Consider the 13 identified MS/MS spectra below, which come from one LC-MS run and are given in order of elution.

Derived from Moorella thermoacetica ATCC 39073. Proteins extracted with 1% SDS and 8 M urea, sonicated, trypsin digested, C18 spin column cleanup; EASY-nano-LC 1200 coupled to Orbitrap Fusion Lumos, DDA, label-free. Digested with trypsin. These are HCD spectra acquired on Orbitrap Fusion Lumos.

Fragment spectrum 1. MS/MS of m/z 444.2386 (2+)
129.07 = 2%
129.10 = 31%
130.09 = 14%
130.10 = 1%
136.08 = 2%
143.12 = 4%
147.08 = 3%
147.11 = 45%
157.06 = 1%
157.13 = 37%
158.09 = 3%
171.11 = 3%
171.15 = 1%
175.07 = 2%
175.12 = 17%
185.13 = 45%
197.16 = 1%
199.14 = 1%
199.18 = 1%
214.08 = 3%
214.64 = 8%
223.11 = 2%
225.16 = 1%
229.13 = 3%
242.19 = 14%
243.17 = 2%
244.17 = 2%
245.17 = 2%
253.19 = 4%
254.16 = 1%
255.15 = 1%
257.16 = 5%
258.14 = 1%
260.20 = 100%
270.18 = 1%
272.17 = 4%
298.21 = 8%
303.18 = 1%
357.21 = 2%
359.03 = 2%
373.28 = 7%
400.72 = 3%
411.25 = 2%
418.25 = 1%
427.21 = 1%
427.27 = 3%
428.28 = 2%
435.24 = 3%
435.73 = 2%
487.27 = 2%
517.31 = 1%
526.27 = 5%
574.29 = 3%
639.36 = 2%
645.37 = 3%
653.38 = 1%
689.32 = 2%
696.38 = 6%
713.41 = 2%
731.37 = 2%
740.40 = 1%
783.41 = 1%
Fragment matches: 147.08 a2 | 157.06 b2-18 | 158.09 y1-17 | 175.07 b2 | 175.12 y1 | 214.08 b3-18 | 254.16 y2-18 | 255.15 y2-17 | 272.17 y2 | 357.21 y6^2+ | 400.72 y7^2+ | 411.25 y3-17 | 428.28 y3 | 435.24 prec-18^2+ | 435.73 prec-17^2+ | 526.27 y4-17 | 639.36 y5-17 | 696.38 y6-17 | 713.41 y6 | 783.41 y7-17
Sequence: SSGLDRPR
Estimated confidence: 0.90
Alternatives: -
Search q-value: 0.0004

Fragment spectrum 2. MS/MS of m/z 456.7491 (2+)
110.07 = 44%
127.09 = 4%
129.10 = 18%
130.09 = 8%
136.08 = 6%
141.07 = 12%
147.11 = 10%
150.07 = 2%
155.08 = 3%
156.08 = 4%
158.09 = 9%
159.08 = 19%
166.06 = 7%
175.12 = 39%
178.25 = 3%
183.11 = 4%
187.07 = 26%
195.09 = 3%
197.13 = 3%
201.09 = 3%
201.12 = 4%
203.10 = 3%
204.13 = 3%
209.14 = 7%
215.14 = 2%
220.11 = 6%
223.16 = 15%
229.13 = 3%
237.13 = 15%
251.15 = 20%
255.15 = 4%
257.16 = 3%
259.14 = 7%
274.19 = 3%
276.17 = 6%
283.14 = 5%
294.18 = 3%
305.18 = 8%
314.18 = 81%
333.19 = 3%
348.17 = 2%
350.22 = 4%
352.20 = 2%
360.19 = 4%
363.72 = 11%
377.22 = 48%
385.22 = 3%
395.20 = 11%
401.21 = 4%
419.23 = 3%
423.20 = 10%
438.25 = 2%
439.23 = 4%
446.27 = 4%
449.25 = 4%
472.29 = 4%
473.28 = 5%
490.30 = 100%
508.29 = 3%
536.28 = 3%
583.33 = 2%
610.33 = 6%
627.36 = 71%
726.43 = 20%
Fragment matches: 110.07 imm. H | 158.09 y1-17 | 159.08 a2 | 175.12 y1 | 187.07 b2 | 197.13 internal LT-18 | 203.10 internal TT | 209.14 internal VH-28 | 215.14 internal LT | 223.16 internal HL-28 | 237.13 internal VH | 251.15 internal HL | 259.14 y2-17 | 276.17 y2 | 305.18 y5-18^2+ | 314.18 y5^2+ | 350.22 internal VHL | 352.20 internal HLT | 360.19 y3-17 | 363.72 y6^2+ | 377.22 y3 | 395.20 a4 | 419.23 y7-18^2+ | 423.20 b4 | 472.29 y4-18 | 473.28 y4-17 | 490.30 y4 | 508.29 a5 | 536.28 b5 | 610.33 y5-17 | 627.36 y5 | 726.43 y6
Sequence: GEVHLTTR
Estimated confidence: 0.99
Alternatives: -
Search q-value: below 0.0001

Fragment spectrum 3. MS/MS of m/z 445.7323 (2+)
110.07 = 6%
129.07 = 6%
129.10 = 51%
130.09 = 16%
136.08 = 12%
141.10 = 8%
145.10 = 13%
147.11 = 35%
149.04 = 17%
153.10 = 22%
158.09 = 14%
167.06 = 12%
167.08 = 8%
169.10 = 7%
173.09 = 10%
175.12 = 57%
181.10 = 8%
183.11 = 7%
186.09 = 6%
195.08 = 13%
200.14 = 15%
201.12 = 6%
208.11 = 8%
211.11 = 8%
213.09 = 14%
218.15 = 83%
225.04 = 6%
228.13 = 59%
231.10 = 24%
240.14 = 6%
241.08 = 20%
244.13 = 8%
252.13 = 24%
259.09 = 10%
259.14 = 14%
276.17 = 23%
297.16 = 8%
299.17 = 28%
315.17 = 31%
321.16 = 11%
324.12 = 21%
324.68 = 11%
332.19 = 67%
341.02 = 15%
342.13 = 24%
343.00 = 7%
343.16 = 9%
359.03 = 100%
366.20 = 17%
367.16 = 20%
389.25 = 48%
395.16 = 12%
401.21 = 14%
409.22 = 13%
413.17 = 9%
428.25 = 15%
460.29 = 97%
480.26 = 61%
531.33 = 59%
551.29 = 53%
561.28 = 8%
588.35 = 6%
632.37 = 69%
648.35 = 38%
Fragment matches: 158.09 y1-17 | 175.12 y1 | 231.10 a2 | 241.08 b2-18 | 244.13 internal TAA | 259.09 b2 | 259.14 y2-17 | 276.17 y2 | 342.13 b3-18 | 389.25 y3 | 413.17 b4-18 | 460.29 y4 | 531.33 y5 | 632.37 y6
Sequence: EETAALTR
Estimated confidence: 0.99
Alternatives: -
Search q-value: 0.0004

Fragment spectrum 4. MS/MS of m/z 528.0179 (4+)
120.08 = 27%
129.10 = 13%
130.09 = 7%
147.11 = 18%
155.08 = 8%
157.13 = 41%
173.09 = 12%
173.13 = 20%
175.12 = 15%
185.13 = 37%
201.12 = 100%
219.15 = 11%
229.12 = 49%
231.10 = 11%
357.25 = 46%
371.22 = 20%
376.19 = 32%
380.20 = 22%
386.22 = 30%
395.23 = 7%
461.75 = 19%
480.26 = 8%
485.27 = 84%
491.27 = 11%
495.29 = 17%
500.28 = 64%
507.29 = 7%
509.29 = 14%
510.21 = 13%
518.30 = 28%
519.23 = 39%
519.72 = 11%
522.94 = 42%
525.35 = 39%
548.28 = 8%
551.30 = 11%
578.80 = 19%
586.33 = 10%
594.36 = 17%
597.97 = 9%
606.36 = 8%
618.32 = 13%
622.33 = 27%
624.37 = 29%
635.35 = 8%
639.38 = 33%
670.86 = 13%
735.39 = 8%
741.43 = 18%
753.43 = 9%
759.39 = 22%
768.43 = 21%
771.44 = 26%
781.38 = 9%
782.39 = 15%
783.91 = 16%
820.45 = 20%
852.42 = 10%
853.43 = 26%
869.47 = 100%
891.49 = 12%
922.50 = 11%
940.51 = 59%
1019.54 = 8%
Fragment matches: 173.09 a2 | 175.12 y1 | 522.94 y14^3+ | 578.80 y10^2+ | 586.33 y5 | 635.35 y11^2+ | 670.86 y12^2+ | 735.39 y13^2+ | 783.91 y14^2+ | 820.45 y7 | 891.49 y8 | 1019.54 y9
Sequence: EAVENPEALHQAPHNTPVR
Estimated confidence: 0.90
Alternatives: -
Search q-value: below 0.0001

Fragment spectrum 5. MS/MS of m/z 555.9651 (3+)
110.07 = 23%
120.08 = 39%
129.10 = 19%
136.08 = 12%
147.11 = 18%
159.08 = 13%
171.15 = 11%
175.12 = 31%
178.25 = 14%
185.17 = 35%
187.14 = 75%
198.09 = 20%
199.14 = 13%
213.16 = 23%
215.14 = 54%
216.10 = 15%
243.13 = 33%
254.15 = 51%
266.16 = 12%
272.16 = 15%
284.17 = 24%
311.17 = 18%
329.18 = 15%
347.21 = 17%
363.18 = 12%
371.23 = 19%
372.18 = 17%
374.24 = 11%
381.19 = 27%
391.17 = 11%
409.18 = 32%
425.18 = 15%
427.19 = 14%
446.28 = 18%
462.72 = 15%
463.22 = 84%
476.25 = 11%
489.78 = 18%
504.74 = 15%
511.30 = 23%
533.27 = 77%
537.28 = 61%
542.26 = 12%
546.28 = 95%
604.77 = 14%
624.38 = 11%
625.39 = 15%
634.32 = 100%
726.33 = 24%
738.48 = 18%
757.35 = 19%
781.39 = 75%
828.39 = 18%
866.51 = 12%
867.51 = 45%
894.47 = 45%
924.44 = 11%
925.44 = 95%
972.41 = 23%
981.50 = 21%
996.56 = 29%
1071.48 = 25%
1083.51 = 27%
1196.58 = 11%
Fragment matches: 110.07 imm. H | 129.10 y1-18 | 147.11 y1 | 159.08 b2 | 254.15 b3-18 | 272.16 b3 | 371.23 b4 | 463.22 y9^2+ | 504.74 y10-18^2+ | 542.26 y11^2+ | 757.35 y7 | 828.39 y8 | 925.44 y9 | 1083.51 y11 | 1196.58 y12
Sequence: GTIVVLGTPAEESHGAK
Estimated confidence: 0.99
Alternatives: -
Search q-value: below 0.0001
Probably mixed in: QSLFTGEATR/2 at m/z 555.28, with 175.12 y1 | 216.10 b2 | 329.18 b3 | 347.21 y3 | 476.25 b4 | 533.27 y5 | 634.32 b6 | 781.39 y7 | 894.47 y8 | 981.50 y9

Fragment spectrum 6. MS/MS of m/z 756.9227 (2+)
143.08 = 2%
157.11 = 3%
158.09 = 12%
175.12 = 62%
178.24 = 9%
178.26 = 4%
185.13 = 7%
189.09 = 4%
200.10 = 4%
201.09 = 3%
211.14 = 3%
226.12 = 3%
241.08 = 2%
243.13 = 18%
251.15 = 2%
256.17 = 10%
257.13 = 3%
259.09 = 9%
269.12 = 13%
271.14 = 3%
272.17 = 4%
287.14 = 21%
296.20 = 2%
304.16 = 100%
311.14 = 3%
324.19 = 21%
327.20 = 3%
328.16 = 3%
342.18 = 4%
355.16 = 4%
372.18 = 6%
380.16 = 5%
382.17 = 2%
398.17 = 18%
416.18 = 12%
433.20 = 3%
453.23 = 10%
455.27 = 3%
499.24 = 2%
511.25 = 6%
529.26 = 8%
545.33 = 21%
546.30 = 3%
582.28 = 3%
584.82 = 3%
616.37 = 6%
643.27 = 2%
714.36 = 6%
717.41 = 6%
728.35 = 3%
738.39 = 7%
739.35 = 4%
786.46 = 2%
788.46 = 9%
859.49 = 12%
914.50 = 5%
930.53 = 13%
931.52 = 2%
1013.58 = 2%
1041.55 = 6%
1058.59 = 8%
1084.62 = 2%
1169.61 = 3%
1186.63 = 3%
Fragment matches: 185.13 b2 | 256.17 b3 | 271.14 internal AAQ | 327.20 b4 | 328.16 internal AQQ | 342.18 internal AAAQ | 455.27 b5 | 545.33 y5 | 584.82 y12-18^2+ | 616.37 y6 | 717.41 y7 | 788.46 y8 | 859.49 y9 | 930.53 y10 | 1041.55 y11-17 | 1058.59 y11 | 1169.61 y12-17 | 1186.63 y12
Sequence: LAAAQQAAATAPSLTK
Estimated confidence: 0.99
Alternatives: -
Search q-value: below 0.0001

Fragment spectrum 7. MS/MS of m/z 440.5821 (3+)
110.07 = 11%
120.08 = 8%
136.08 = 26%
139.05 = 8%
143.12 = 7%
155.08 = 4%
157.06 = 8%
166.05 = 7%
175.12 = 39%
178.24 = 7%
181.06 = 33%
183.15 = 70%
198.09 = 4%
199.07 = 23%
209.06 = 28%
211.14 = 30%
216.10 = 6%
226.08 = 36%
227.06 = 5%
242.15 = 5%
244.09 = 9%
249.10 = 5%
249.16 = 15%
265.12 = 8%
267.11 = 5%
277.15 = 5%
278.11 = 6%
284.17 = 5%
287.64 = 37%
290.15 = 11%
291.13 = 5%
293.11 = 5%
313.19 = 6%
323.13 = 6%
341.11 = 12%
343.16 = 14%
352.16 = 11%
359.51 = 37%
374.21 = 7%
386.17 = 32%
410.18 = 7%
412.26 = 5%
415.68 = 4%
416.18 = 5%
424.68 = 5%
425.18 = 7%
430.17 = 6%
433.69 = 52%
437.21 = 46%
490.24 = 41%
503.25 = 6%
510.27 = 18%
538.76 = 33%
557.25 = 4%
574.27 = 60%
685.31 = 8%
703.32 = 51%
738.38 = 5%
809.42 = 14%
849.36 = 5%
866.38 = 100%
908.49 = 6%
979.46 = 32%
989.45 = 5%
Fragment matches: 110.07 imm. H | 143.12 a2 | 284.17 y2 | 412.26 b5 | 510.27 y4 | 738.38 y6 | 809.42 y7 | 908.49 y8
Sequence: VAGALVALDPEHK
Estimated confidence: 0.90
Alternatives: -
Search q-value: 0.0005
Probably mixed in: ENPLYEHFDR/3 at m/z 440.54, with 175.12 y1 | 244.09 b2 | 290.15 y2 | 437.21 y3 | 574.27 y4 | 703.32 y5 | 866.38 y6 | 979.46 y7

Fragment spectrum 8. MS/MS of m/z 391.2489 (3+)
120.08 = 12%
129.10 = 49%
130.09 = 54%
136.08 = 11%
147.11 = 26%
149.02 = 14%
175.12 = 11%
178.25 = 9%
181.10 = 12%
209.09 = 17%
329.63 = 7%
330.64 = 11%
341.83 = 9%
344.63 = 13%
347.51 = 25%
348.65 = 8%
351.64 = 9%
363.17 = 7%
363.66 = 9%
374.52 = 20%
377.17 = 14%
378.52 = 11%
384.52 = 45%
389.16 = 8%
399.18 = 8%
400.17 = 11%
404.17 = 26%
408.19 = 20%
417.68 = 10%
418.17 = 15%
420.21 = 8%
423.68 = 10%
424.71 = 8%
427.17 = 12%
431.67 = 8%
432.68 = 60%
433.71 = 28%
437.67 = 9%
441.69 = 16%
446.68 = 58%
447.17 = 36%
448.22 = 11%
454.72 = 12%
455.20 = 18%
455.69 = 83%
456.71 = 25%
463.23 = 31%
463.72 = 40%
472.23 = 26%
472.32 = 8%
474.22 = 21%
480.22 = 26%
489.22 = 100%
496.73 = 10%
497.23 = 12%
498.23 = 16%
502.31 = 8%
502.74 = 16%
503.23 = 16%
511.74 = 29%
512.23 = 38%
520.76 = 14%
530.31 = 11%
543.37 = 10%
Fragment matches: 136.08 imm. Y | 175.12 y1 | 472.32 y4 | 502.31 a4 | 530.31 b4 | 543.37 y5
Sequence: YRPLVAALLR
Estimated confidence: 0.90
Alternatives: -
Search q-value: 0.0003

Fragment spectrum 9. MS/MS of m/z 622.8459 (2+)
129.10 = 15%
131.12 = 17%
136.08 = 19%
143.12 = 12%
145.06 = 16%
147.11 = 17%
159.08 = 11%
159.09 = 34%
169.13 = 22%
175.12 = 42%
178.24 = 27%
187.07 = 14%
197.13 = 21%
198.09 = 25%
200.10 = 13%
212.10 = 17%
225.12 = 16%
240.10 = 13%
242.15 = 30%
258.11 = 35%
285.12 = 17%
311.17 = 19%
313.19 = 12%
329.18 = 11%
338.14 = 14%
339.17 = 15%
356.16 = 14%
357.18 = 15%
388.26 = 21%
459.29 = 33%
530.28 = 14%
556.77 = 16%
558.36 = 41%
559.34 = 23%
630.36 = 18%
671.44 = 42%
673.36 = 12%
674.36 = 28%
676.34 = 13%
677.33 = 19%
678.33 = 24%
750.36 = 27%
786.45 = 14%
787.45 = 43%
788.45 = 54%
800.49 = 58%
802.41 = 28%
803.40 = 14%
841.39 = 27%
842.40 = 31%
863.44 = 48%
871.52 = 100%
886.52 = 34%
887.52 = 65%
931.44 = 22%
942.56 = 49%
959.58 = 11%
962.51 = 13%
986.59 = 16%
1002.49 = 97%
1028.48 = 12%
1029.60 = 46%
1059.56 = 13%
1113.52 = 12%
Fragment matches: 129.10 y1-18 | 145.06 b2 | 147.11 y1 | 198.09 b3-18 | 200.10 internal AGA | 285.12 b4-18 | 356.16 b5-18 | 388.26 y4 | 459.29 y5 | 558.36 y6 | 671.44 y7 | 800.49 y8 | 871.52 y9 | 942.56 y10 | 1029.60 y11
Sequence: GSASAAEIVAGAIK
Estimated confidence: 0.99
Alternatives: -
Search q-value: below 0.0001
Probably mixed in: IQAEGDEAVGVR/2 at m/z 622.32, with 175.12 y1 | 242.15 b2 | 313.19 b3 | 630.36 y6 | 802.41 y8 | 1002.49 y10

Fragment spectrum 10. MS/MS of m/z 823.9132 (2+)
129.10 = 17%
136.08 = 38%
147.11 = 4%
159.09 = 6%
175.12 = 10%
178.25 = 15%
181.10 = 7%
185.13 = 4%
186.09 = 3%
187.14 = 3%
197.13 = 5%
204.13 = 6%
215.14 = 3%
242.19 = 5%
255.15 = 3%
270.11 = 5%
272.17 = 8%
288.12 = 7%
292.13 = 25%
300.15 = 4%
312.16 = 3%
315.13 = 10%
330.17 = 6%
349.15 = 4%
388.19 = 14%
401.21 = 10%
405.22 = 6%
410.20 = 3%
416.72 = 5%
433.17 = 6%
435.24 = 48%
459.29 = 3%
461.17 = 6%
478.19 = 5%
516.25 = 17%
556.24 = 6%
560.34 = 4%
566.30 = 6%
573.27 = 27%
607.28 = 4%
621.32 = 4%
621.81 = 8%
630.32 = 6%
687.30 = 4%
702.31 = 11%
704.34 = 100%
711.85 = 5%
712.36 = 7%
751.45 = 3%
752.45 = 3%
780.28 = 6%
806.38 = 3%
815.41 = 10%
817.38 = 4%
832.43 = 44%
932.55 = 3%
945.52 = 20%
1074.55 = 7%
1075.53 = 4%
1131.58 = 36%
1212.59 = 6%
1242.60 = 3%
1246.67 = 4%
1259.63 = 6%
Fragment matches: 136.08 imm. Y | 175.12 y1 | 186.09 internal QG | 197.13 a2 | 242.19 internal IK | 255.15 y2-17 | 270.11 internal PGD | 272.17 y2 | 292.13 internal YQ | 300.15 internal GEI | 315.13 internal QGE | 349.15 internal YQG | 388.19 b3 | 405.22 internal IYQ | 416.72 y7^2+ | 433.17 internal PGDY | 435.24 y3 | 478.19 internal YQGE | 516.25 b4 | 556.24 b5-17 | 566.30 y10^2+ | 573.27 b5 | 607.28 y5 | 621.32 y11-18^2+ | 621.81 y11-17^2+ | 630.32 y11^2+ | 687.30 y6-17 | 702.31 b6 | 704.34 y6 | 711.85 y12^2+ | 712.36 y12^2+ isotope | 815.41 prec-17^2+ | 832.43 y7 | 945.52 y8 | 1074.55 y9 | 1131.58 y10 | 1212.59 b11 | 1242.60 y11-17 | 1259.63 y11
Sequence: [Gln->pyro-Glu]-QIYQGEIKPGDYPR
Estimated confidence: 0.99
Alternatives: -
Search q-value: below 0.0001

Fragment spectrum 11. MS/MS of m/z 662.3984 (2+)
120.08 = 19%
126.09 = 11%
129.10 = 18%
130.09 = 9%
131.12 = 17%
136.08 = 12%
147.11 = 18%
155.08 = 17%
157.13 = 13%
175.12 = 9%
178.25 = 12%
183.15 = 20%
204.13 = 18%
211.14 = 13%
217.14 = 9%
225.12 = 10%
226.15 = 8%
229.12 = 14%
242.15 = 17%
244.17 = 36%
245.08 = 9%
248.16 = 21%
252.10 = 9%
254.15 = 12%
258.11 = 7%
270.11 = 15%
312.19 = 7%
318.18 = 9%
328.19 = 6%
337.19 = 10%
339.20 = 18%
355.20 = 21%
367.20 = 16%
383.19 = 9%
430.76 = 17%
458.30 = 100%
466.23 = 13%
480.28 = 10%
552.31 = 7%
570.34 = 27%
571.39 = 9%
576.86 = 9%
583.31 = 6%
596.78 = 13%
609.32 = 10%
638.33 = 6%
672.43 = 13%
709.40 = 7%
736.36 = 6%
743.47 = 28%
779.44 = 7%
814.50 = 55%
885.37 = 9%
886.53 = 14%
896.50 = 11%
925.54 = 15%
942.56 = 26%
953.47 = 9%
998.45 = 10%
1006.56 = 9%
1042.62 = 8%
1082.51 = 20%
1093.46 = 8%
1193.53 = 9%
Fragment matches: 129.10 y1-18 | 130.09 y1-17 | 147.11 y1 | 157.13 a2 | 226.15 y2-18 | 244.17 y2 | 339.20 b4 | 570.34 y11^2+ | 886.53 y8 | 1042.62 y10
Sequence: ALPGVTEVTLVPK
Estimated confidence: 0.90
Alternatives: -
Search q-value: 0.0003
Probably mixed in: DGPLQAATIPITK/2 at m/z 662.87, with 248.16 y2 | 270.11 b3 | 383.19 b4 | 458.30 y4 | 571.39 y5 | 672.43 y6 | 743.47 y7 | 814.50 y8 | 942.56 y9

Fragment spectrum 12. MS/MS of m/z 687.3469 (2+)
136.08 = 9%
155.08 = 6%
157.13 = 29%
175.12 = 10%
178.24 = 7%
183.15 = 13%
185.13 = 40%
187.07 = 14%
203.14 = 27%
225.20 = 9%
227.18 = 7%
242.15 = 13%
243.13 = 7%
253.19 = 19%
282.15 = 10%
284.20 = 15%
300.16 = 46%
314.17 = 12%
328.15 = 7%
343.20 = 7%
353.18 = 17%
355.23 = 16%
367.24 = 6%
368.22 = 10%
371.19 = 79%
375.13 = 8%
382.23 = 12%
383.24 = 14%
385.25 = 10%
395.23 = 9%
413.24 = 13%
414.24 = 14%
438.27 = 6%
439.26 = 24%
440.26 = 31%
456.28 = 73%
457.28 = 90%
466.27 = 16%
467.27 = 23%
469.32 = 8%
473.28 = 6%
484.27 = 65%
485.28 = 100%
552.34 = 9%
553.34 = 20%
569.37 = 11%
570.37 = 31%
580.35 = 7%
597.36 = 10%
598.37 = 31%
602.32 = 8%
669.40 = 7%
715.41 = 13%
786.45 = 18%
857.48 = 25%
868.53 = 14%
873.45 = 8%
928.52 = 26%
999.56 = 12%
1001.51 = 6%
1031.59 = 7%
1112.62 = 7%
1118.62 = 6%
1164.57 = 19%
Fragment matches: 175.12 y1 | 375.13 b3 | 473.28 y5 | 602.32 y6 | 715.41 y7 | 786.45 y8 | 857.48 y9 | 928.52 y10 | 999.56 y11
Sequence: MDQAAAAIEAAVGR
Estimated confidence: 0.90
Alternatives: -
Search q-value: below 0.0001

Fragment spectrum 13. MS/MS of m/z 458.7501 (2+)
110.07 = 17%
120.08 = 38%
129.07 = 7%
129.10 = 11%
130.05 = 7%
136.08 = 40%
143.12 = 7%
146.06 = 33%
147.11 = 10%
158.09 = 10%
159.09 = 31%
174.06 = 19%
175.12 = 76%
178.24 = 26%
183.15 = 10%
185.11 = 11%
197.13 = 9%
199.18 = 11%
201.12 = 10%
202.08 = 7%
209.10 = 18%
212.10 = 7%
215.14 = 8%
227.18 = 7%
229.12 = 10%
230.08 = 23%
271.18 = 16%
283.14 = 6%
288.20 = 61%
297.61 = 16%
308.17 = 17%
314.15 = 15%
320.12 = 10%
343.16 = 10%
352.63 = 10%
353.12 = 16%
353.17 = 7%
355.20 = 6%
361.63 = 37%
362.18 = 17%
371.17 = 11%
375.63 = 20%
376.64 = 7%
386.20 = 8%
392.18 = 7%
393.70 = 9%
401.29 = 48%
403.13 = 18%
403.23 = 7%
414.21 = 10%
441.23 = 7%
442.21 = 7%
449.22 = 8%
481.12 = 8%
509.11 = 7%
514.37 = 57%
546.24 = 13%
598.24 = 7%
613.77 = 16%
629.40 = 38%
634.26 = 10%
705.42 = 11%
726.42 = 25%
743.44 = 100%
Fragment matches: 146.06 a1 | 158.09 y1-17 | 174.06 b1 | 175.12 y1 | 199.18 internal LL-28 | 201.12 internal DL-28 | 202.08 internal ND-28 | 227.18 internal LL | 229.12 internal DL | 230.08 internal ND | 271.18 y2-17 | 288.20 y2 | 343.16 internal NDL | 401.29 y3 | 403.13 b3 | 514.37 y4 | 629.40 y5 | 726.42 y6-17 | 743.44 y6
Sequence: [Acetyl]-MNDLLIR
Estimated confidence: 0.99
Alternatives: -
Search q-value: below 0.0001